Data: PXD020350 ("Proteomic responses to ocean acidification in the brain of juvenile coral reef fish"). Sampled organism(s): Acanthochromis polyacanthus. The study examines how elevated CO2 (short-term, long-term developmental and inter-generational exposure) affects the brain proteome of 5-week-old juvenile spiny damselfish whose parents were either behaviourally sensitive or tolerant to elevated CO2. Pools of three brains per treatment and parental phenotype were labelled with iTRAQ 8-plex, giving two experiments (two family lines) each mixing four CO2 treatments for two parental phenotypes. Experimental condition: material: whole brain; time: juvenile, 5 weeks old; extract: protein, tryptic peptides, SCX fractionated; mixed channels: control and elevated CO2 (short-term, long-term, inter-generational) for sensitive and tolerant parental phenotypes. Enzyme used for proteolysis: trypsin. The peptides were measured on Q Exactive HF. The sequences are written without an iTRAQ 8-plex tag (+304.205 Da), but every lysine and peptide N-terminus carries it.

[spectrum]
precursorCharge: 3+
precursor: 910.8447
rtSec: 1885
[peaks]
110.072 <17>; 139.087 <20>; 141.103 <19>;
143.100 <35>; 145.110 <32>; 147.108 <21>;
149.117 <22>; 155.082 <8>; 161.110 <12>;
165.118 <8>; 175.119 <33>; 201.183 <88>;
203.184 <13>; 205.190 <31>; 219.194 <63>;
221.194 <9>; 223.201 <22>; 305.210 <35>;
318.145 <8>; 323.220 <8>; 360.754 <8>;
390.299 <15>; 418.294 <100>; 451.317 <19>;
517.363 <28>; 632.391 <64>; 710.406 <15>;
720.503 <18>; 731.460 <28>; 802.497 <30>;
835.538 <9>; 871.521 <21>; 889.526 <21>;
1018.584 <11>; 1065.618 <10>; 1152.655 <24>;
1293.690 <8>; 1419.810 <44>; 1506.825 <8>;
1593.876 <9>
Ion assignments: 175.119 -> y1 +R | 720.503 -> y3 +LK | 360.754 -> y3++ | 835.538 -> y4 +D | 1065.618 -> y6 +TE | 1152.655 -> y7 +S | 1419.810 -> y10 +PGL | 710.406 -> y10++ | 1506.825 -> y11 +S | 1593.876 -> y12 +S | 418.294 -> b1 +I | 517.363 -> b2 +V | 632.391 -> b3 +D | 731.460 -> b4 +V | 802.497 -> b5 +A | 889.526 -> b6 +S | 871.521 -> b6-H2O | 1018.584 -> b7-H2O | 1293.690 -> b10-H2O | 390.299 -> a1 | 155.082 -> internal PG | 305.210 -> intact tag
Match: IVDVASFTSSPGLSTEDLKR
Chance of being right: 0.99
Also possible: -
Elemental formula: C106[13C]14H200N30[15N]2O39
Mass error: +2.3 ppm
Share of listed intensity explained: 55%
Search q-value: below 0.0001
Order not fixed by the main ion series: F7-T8, P11-L13, T15-E16, L18-K19